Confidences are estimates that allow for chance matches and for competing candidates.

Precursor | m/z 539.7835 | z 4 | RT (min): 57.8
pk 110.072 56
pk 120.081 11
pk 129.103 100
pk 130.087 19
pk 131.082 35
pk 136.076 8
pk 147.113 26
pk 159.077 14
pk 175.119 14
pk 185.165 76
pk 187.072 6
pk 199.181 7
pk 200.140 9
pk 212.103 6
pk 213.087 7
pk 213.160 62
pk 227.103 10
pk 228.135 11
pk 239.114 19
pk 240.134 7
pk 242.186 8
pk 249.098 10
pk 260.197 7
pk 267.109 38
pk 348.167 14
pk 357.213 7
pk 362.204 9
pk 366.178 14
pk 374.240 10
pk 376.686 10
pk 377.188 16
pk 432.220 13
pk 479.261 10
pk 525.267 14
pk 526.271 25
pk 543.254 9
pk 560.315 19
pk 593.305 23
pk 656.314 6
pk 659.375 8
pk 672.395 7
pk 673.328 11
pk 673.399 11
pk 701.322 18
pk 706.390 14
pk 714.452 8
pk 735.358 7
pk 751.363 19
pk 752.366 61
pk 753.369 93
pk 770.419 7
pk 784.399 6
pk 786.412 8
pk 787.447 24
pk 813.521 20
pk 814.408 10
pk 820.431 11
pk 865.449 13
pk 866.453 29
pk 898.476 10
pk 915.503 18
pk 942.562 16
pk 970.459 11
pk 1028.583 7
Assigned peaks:
175.119	y1+ +R
432.220	y3+ +QE
560.315	y4+ +K
673.399	y5+ +L
787.447	y6+ +N
915.503	y7+ +Q
1028.583	y8+ +I
159.077	b2+ +SA
701.322	b7+
814.408	b8+ +L
770.419	y6-NH3+
898.476	y7-NH3+
212.103	b3-H2O+
131.082	a2+
673.328	a7+
786.412	a8+
Leading candidate: SAADREALQGEIQNLKQER
Match confidence: very strong
Chemical formula: C88H150N30O33
Monoisotopic mass: 2155.0982 Da
Precursor error: +3.1 ppm
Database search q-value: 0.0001
Protein: Ciliary rootlet coiled-coil protein 2 (Crocc2, F6XLV1)
Precursor neutral mass: 2155.105 Da
Stretches of unproven order: S1-A2, A3-A7, Q9-E11, Q17-E18
Probable co-eluting peptide: HEVININLK (2+, m/z 540.32): y1+ 147.113, y2+ 260.197, b2+ 267.109, b3+ 366.178, y3+ 374.240, b4+ 479.261, b5+ 593.305, b6+ 706.390, y6+ 714.452, y7+ 813.521, b7+ 820.431, y8+ 942.562

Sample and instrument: The sample was taken from Mus musculus. Experimental condition: strain: C57BL/6J; material: isolated lung alveolar type 2 cells; genotype: wild type (WT/CreERT). The proteins were cleaved with trypsin. Acquired on Q Exactive HF with HCD.